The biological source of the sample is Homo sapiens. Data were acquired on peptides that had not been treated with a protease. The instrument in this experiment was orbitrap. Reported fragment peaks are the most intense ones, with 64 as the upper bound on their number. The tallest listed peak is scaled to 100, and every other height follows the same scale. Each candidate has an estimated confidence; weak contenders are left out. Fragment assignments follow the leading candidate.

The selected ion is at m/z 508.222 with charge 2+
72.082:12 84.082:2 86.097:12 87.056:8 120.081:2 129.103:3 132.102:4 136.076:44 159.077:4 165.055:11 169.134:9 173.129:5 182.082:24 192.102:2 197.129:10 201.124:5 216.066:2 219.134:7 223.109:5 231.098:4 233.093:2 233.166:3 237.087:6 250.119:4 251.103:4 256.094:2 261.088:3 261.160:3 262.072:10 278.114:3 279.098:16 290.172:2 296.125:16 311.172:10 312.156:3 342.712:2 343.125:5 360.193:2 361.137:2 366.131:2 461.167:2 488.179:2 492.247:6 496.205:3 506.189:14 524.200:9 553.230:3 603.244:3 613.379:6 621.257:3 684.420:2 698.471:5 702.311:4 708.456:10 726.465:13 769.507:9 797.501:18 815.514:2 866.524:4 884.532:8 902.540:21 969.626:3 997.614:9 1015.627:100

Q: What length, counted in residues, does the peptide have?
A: 9 residues in total.

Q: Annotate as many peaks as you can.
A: y1 (182.082), y2 (296.125), y4 (492.247), b2 (251.103), b3 (366.131), b5 (524.200), b6 (621.257), y2-H2O (278.114), y2-NH3 (279.098), b2-H2O (233.093), b5-H2O (506.189), b6-H2O (603.244), b7-H2O (702.311), a2 (223.109), a5 (496.205), PVN internal (311.172), SDGT internal (361.137), Imm-V (72.082), Imm-N (87.056), Imm-Y (136.076)

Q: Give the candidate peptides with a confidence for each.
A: YSDGTPVNY
Certainty: 99%
Likely co-fragmented peptide: TVRQKIASL (2+), giving y1 (132.102), b2 (201.124), y2 (219.134), y3 (290.172), b5 (613.379), b6 (726.465), b7 (797.501), y7 (815.514), b8 (884.532)